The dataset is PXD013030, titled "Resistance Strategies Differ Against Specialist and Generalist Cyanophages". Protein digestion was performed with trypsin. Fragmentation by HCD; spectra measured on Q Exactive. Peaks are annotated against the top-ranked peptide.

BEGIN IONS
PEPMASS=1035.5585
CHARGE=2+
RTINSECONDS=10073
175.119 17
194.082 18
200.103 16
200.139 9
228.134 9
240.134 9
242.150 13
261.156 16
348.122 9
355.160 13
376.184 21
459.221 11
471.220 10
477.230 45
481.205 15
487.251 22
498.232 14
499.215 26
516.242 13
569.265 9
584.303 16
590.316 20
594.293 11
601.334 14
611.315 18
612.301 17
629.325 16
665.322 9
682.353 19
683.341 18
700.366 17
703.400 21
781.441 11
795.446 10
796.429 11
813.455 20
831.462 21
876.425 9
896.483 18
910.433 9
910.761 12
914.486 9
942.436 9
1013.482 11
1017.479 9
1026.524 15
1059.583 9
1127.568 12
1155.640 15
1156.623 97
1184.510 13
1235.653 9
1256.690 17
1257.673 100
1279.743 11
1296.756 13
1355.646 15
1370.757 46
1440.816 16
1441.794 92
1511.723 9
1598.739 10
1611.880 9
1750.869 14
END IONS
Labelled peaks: y3+ at 261.16; y4+ at 376.18; y5+ at 477.23; y6+ at 590.32; y7+ at 703.40; y11+ at 1156.62; y12+ at 1257.67; y13+ at 1370.76; y14+ at 1441.79; y16+ at 1611.88; b5+ at 459.22; b6+ at 516.24; b7+ at 629.33; b8+ at 700.37; b9+ at 813.46; b10+ at 914.49; b6-H2O+ at 498.23; b6-NH3+ at 499.22; b7-H2O+ at 611.32; b7-NH3+ at 612.30; b8-H2O+ at 682.35; b8-NH3+ at 683.34; b9-H2O+ at 795.45; b9-NH3+ at 796.43; b10-H2O+ at 896.48; a7+ at 601.33; int QV-CO at 200.14; int QV at 228.13; int GIA at 242.15; int PEQ at 355.16
Likeliest peptide: LSSGNGIAITPEQVLITN[+0.9840]GGK - 98%
Modifications: deamidation on N18; Calculated monoisotopic mass: 2069.1004 Da; Intensity explained: 64%; Bonds covered: 11 of 20; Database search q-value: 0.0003